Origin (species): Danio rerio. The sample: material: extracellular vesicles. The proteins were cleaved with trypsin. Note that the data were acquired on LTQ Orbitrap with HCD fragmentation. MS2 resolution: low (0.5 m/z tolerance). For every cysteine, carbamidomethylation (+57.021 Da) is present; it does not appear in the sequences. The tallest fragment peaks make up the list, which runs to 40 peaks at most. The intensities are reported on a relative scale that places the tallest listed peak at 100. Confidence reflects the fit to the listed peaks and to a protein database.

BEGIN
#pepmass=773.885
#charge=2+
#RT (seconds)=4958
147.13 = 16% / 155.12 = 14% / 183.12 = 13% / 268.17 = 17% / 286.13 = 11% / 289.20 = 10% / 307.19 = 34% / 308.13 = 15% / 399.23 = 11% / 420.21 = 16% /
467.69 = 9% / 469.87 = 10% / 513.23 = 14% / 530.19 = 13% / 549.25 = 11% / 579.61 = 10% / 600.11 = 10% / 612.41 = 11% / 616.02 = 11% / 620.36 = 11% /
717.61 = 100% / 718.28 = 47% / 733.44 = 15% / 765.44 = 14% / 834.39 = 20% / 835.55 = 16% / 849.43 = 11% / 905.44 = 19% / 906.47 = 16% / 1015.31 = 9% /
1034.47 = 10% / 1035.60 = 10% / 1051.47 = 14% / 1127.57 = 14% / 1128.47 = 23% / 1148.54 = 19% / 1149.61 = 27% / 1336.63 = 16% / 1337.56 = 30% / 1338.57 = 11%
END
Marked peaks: 717.61 y13++, 307.19 y2, 834.39 y7, 905.44 y8, 1148.54 y10, 268.17 b3, 147.13 y1, 1336.63 y12, 420.21 y3, 733.44 y6, 1127.57 b11, 513.23 b5, 183.12 a2, 399.23 b4, 620.36 y5, 549.25 y4, 1034.47 y9, 289.20 y2-H2O
Peptide: LPGMNEATLAEICK 99%
Mods: only the fixed ones
Intensity explained: 52%
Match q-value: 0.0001
Species: Danio rerio
Order not fixed by the main ion series: none